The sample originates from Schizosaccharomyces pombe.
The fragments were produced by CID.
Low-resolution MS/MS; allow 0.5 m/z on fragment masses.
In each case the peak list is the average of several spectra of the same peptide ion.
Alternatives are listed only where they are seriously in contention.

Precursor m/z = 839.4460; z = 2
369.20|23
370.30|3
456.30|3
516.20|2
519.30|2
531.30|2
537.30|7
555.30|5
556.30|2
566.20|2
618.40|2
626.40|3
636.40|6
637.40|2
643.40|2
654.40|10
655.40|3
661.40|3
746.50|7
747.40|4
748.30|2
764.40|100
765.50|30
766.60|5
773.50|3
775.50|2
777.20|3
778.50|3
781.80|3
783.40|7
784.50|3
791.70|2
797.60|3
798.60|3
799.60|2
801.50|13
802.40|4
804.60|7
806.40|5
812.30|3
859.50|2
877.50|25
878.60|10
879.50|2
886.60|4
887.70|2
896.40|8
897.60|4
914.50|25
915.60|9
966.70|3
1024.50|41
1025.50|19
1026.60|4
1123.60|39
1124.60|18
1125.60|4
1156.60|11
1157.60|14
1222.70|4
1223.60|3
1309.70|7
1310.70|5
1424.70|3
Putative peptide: PGVDSVVFIPTGFQSK
Confidence in the match: high, 99%
Chemical formula: C78H120N18O23 | Share of listed intensity explained: 79% | Bonds covered: 8 of 15 | Protein match: Ribose-5-phosphate isomerase (rki1, Q9UTL3) | Residues: 55-70 | Organism: Schizosaccharomyces pombe | Residues whose order the peaks leave open: P1-V3, P10-T11, G12-K16
Annotated peaks: {"369.20": "b(4)", "370.30": "b(4) 13C", "456.30": "b(5)", "537.30": "b(6)-H2O", "555.30": "b(6)", "556.30": "b(6) 13C", "566.20": "y(5)", "626.40": "a(7)", "636.40": "b(7)-H2O", "637.40": "b(7)-H2O 13C", "654.40": "b(7)", "764.40": "y(7)", "765.50": "y(7) 13C", "783.40": "b(8)-H2O", "784.50": "b(8)-H2O 13C", "801.50": "b(8)", "802.40": "b(8) 13C", "859.50": "y(8)-H2O", "877.50": "y(8)", "878.60": "y(8) 13C", "896.40": "b(9)-H2O", "897.60": "b(9)-H2O 13C", "914.50": "b(9)", "915.60": "b(9) 13C", "1024.50": "y(9)", "1025.50": "y(9) 13C", "1123.60": "y(10)", "1124.60": "y(10) 13C", "1222.70": "y(11)", "1223.60": "y(11) 13C", "1309.70": "y(12)", "1310.70": "y(12) 13C", "1424.70": "y(13)"}